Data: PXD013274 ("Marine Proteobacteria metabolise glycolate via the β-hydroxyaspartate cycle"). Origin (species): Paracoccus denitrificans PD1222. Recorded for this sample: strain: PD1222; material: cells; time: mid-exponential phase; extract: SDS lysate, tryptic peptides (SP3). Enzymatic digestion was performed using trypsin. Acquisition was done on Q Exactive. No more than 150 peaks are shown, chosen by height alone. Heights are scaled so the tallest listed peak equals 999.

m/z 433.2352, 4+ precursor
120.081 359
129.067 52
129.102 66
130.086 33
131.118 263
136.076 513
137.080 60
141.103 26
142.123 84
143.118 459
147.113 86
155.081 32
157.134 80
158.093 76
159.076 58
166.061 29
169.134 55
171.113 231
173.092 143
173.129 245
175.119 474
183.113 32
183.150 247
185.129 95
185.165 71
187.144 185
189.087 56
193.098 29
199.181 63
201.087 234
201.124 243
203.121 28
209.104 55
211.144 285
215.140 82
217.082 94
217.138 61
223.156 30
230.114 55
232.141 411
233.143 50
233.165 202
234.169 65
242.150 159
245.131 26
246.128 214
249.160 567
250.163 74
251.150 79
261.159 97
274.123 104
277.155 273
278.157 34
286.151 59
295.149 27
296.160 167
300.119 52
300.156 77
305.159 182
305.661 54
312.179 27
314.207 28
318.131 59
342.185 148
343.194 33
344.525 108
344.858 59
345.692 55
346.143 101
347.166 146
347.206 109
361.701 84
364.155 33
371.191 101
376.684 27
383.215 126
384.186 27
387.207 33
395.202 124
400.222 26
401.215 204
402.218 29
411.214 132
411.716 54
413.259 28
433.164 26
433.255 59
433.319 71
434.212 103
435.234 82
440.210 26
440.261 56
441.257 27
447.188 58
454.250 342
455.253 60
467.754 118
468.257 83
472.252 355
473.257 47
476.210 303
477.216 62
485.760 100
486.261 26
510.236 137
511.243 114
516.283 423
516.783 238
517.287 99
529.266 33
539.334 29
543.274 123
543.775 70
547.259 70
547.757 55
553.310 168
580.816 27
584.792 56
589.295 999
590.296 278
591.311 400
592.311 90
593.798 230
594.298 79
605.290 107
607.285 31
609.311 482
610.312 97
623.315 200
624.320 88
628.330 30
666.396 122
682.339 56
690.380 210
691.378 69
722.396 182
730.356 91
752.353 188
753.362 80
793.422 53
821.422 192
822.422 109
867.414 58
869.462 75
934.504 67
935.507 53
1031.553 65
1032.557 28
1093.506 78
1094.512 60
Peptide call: AVAEVTGAPLMVHAAHR - very strong, 99%
Modified residues: none
Calculated mass: 1728.9094 Da
Cleavages seen: 14 of 16
Protein: Inositol 2-dehydrogenase (iolG, A1B2N1)
Taxon: Paracoccus denitrificans
Order taken from the database: A1-V2, V5-T6
What each peak is: 143.118 [a2], 158.093 [y1-NH3], 171.113 [b2], 175.119 [y1], 230.114 [TGA internal], 242.150 [b3], 295.149 [y2-NH3], 296.160 [y5++], 300.156 [VAE internal], 312.179 [y2], 342.185 [PLM internal], 344.525 [y9+++], 344.858 [y9+++ M+1], 345.692 [y6++], 371.191 [b4], 383.215 [y3], 387.207 [y11+++], 411.214 [y7++], 411.716 [y7++ M+1], 454.250 [y4], 455.253 [y4 M+1], 467.754 [y8++], 468.257 [y8++ M+1], 516.283 [y9++], 516.783 [y9++ M+1], 517.287 [y9++ M+2], 591.311 [y5], 592.311 [y5 M+1], 628.330 [b7], 690.380 [y6], 691.378 [y6 M+1], 821.422 [y7], 822.422 [y7 M+1], 934.504 [y8], 935.507 [y8 M+1], 1031.553 [y9], 1032.557 [y9 M+1]